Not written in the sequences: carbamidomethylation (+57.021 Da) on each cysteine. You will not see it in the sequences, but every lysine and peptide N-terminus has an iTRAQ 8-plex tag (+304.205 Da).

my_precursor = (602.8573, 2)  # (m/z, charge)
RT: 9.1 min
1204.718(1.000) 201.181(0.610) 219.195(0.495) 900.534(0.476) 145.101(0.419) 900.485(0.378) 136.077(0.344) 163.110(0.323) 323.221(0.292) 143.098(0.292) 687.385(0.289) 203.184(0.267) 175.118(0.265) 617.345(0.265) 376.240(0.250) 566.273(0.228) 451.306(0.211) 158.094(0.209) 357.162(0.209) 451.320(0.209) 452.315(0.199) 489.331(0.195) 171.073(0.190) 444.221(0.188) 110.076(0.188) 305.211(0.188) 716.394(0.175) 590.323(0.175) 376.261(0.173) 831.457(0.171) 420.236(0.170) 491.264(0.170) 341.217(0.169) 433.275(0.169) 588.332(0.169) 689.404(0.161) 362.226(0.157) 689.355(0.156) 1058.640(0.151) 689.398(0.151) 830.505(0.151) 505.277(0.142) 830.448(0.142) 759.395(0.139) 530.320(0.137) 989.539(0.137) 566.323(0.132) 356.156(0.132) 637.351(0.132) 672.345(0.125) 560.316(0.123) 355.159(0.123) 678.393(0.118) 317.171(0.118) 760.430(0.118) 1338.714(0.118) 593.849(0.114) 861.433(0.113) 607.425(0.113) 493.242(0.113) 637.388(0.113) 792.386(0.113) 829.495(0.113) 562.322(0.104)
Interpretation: ALVGVQASR (probable)
PTMs: only the fixed ones | Formula: C45[13C]7H93N16[15N]O15 | Mass error: -20.1 ppm | Intensity explained: 13% | Bonds covered: 5 of 8 | Order taken from the database: V5-S8
Assignments: y1-NH3 158.09, y1 175.12, cleaved tag 305.21, y4-NH3 444.22, b2 489.33, y5 560.32, y6 617.35, y7 716.39, y8 829.50

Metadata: The material is from Arachis hypogaea. The sample: run type: fraction series; material: shell; extract: high-pH reversed-phase peptide fraction; itraq channels: mixed treatment conditions. For digestion, trypsin was used. MS used: TripleTOF 5600.